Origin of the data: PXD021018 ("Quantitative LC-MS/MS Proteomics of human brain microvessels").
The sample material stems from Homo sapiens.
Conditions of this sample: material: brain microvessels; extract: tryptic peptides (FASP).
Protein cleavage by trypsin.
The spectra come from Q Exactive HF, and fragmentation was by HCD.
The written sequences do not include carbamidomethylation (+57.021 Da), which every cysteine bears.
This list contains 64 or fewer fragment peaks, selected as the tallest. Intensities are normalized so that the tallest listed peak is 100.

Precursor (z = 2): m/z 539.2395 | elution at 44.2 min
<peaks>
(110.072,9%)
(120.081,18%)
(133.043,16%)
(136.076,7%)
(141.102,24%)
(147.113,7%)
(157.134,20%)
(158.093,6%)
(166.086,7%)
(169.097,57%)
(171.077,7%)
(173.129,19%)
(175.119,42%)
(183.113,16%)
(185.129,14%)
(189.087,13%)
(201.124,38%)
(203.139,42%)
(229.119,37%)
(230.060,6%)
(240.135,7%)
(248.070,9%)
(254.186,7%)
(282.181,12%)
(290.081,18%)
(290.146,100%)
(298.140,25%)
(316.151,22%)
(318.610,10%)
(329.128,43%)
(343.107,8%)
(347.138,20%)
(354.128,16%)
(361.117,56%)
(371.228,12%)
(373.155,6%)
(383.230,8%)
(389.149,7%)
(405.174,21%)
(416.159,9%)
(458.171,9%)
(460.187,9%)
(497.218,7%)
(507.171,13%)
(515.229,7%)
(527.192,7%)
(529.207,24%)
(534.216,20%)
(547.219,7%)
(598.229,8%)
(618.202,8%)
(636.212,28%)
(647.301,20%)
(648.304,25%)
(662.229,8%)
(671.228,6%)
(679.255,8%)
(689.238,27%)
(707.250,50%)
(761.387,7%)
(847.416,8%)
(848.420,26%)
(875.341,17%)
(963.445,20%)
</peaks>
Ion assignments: 203.139 -> y2 +IA | 371.228 -> y4 +PA | 248.070 -> b2 +CS | 347.138 -> b3 +V | 507.171 -> b4 +C | 636.212 -> b5 +E | 707.250 -> b6 +A | 875.341 -> b8 +PA | 185.129 -> y2-H2O | 230.060 -> b2-H2O | 329.128 -> b3-H2O | 618.202 -> b5-H2O | 689.238 -> b6-H2O | 133.043 -> a1 | 679.255 -> a6 | 240.135 -> internal APA | 282.181 -> internal PAI | 298.140 -> internal EAP | 343.107 -> internal CEA-H2O | 361.117 -> internal CEA | 389.149 -> internal VCE | 458.171 -> internal CEAP | 460.187 -> internal VCEA
Peptide: CSVCEAPAIA, probability 0.99
Modified residues: only the fixed ones
Error: +1.3 ppm
Bond coverage: 6 of 9
Protein: Collagen alpha-2(IV) chain (COL4A2, P08572)
Residues: 1590-1599
Specificity: one end was not made by the enzyme